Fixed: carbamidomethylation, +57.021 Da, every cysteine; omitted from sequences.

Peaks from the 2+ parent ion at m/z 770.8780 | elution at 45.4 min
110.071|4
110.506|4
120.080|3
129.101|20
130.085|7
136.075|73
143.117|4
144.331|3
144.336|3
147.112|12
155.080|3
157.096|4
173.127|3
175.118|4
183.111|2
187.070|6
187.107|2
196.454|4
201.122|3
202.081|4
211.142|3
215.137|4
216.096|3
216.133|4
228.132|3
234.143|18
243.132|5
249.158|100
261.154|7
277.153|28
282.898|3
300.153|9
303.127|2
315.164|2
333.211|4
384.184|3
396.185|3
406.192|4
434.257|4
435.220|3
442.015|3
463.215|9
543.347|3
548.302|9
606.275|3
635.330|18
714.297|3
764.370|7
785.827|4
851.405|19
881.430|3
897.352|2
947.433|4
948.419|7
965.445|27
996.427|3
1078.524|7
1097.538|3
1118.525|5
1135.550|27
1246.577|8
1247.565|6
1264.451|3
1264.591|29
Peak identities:
ion	m/z
y1	147.112
y2	234.143
y3	333.211
y4	434.257
y5	548.302
y6	635.330
y7	764.370
y8	851.405
y9	965.445
y10	1078.524
y11	1135.550
y12	1264.591
b2	277.153
b3	406.192
b4	463.215
y1-H2O	129.101
y1-NH3	130.085
y2-H2O	216.133
y9-H2O	947.433
y9-NH3	948.419
y11-NH3	1118.525
y12-H2O	1246.577
y12-NH3	1247.565
a2	249.158
a4	435.220
internal TV-CO	173.127
internal TV-H2O	183.111
internal EG	187.070
internal VS	187.107
internal TV	201.122
internal NS	202.081
internal IE-CO	215.137
internal NT	216.096
internal LN	228.132
internal IE	243.132
internal IEG	300.153
internal SNT	303.127
internal LNS	315.164
imm Y	136.075
Peptide matches: {"YIEGLNSESNTVSK": "99%"}
Mods: none | Formula: C65H105N17O26 | Theoretical neutral mass: 1539.7417 Da | Error: -0.1 ppm | Explained intensity: 86% | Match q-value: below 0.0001 | Observed mass: 1539.741 Da | Stretches of unproven order: Y1-I2

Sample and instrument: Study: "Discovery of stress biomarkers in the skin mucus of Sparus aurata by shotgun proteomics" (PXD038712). This one is from Sparus aurata. Conditions of this sample: material: skin mucus; treatment: hypoxia. Protease for the digest: trypsin. Acquired on Q Exactive.